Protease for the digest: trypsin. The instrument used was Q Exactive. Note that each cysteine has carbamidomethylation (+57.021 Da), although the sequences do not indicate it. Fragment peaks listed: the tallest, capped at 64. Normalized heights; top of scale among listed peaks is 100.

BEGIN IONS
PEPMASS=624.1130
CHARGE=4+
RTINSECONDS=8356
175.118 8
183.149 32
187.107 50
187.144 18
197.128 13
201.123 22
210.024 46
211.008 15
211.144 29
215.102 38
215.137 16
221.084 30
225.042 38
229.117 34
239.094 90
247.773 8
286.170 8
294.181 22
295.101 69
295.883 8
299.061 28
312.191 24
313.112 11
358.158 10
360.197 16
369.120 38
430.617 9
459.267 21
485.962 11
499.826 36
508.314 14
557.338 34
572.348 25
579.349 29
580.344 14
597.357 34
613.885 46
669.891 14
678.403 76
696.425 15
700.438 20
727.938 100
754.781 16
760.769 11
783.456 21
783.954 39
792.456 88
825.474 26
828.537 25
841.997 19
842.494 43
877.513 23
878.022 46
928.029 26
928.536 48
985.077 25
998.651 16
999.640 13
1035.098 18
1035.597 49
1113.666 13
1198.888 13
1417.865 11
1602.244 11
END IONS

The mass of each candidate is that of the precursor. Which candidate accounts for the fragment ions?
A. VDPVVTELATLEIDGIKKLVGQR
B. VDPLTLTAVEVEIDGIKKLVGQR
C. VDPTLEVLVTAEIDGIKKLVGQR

The answer is B.

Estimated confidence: 0.99
Labelled peaks: y13^2 at 727.938, y14^2 at 792.456, y12^2 at 678.403, a2 at 187.107, y17^2 M+1 at 928.536, y16^2 M+1 at 878.022, y11^2 at 613.885, y14-NH3^2 at 783.954, b2 at 215.102, y9^2 at 499.826, internal PLTLTA at 597.357, internal VE at 229.117, y10^2 at 557.338, internal PL-CO at 183.149, internal PL at 211.144, y17^2 at 928.029, y7 at 828.537, y5 at 572.348, internal PLT at 312.191, y16^2 at 877.513, internal VE-CO at 201.123, internal PLT-H2O at 294.181, y14-H2O^2 at 783.456, y4 at 459.267, y6 at 700.438, y15^2 at 841.997, y19^2 at 1035.098, internal LT-CO at 187.144, internal LT at 215.137, y9 at 998.651, y3 at 360.197, y12-NH3^2 at 669.891, y10 at 1113.666, internal LT-H2O at 197.128, internal EVE at 358.158, y1 at 175.118